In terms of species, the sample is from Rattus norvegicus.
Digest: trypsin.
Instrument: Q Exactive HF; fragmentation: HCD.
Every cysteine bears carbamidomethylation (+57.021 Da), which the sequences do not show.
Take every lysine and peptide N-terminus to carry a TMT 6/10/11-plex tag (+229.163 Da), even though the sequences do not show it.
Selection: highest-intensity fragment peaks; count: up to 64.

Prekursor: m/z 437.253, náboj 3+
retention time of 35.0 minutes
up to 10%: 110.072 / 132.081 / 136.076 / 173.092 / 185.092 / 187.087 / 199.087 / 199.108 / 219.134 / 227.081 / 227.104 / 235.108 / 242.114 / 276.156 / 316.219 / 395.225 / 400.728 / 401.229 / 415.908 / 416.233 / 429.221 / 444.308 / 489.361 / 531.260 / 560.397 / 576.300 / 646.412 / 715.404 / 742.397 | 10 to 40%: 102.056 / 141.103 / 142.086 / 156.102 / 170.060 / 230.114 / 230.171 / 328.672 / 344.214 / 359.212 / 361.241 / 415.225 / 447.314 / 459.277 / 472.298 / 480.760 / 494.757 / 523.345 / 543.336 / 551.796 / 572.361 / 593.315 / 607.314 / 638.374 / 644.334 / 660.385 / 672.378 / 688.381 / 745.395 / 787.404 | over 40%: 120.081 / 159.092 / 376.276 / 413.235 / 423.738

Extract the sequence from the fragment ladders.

The neutral mass of the precursor (m/z 437.253, 3+) is 1308.737 Da.

Starting from water plus a proton (19.018), the y series reads from the C-terminus:
y1 376.276: +357.258 = K(+229.16)
y2 523.345: +147.069 = F
y3 638.374: +115.029 = D
Remainder from the last y ion to MH+: 671.37 = a gap that this step does not resolve

Reading the b ions from the N-terminus, with a proton (1.007) as the start:
b1 359.212: +358.205 = E with the terminal +229.16
b2 472.298: +113.086 = L/I
b3 543.336: +71.038 = A
b4 672.378: +129.042 = a mass that would fit E
b5 787.404: +115.026 = D
From the end of the b ladder to the whole peptide (MH+, less water): 504.33 = maybe F + K(+229.16); order not shown

Result: ELA[129.042]DFK, incomplete where a mass is shown. Read L as L or I.

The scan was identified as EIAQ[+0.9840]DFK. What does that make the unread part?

Q[+0.9840] weighs 129.043, for the gap of 129.042.
Peptide mass: 1308.733 Da (calculated).

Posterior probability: 99%
Explained peaks:
- 102.056: E immonium
- 120.081: F immonium
- 230.171: intact tag
- 359.212: b1
- 376.276: y1
- 472.298: b2
- 523.345: y2
- 543.336: b3
- 638.374: y3
- 672.378: b4
- 787.404: b5